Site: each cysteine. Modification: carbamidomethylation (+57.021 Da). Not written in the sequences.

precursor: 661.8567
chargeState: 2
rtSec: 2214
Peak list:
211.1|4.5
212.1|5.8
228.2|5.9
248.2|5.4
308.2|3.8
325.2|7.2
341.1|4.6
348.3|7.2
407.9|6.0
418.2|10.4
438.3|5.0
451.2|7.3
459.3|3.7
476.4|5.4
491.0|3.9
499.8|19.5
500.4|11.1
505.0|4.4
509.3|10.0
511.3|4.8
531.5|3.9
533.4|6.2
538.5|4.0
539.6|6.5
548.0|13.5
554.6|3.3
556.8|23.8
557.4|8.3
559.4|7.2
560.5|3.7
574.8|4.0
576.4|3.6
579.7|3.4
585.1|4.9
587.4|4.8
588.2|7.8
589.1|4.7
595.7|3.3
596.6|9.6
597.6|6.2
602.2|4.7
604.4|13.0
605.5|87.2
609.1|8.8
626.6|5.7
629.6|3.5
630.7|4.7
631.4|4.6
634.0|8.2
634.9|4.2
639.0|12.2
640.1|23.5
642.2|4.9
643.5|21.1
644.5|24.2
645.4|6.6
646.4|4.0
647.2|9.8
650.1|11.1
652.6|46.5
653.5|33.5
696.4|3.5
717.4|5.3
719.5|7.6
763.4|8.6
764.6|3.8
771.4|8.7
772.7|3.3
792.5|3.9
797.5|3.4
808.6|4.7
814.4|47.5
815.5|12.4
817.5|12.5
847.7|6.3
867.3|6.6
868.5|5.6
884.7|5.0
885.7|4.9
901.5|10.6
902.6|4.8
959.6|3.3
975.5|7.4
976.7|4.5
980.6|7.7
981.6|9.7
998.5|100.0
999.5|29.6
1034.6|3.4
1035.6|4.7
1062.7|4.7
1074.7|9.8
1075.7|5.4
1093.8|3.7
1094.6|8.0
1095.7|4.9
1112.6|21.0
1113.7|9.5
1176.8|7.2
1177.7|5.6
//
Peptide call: LPNPSPIQQSNK, probability 99%
PTMs: none; Formula: C57H95N17O19; Calculated monoisotopic mass: 1321.6990 Da; From protein: Putative long chain fatty acid-CoA ligase VraA (NWMN_0123, A0A0H3K687); Residues: 1918-1929; Measured neutral mass: 1321.699 Da; Residues whose order the peaks leave open: N11-K12
Fragment matches: 348.3 (y3), 604.4 (y5), 717.4 (y6), 814.4 (y7), 901.5 (y8), 998.5 (y9), 499.8 (y9(2+)), 1112.6 (y10), 556.8 (y10(2+)), 605.5 (y11(2+)), 211.1 (b2), 325.2 (b3), 509.3 (b5), 719.5 (b7), 975.5 (b9), 1062.7 (b10), 459.3 (y4-NH3), 587.4 (y5-NH3), 797.5 (y7-NH3), 980.6 (y9-H2O), 1094.6 (y10-H2O), 548.0 (y10-H2O(2+)), 308.2 (b3-NH3), 652.6 (precursor-H2O(2+)), 815.5 (y7 13C), 902.6 (y8 13C), 976.7 (b9 13C), 999.5 (y9 13C), 1095.7 (y10-H2O 13C), 1113.7 (y10 13C)

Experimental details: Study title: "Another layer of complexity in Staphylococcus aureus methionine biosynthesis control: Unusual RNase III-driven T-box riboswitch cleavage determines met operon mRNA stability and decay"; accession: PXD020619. Sample species: Staphylococcus aureus subsp. aureus str. Newman. Sample details: strain: Newman; material: cells; medium: chemically defined medium without methionine; treatment: methionine addition after methionine deprivation; dose: 10 mM methionine; time: 240 min after methionine addition; method: Orbitrap Elite, label-free. Enzyme used for proteolysis: trypsin. The experiment used CID for fragmentation. Fragment masses are of low resolution, good to about 0.5 m/z.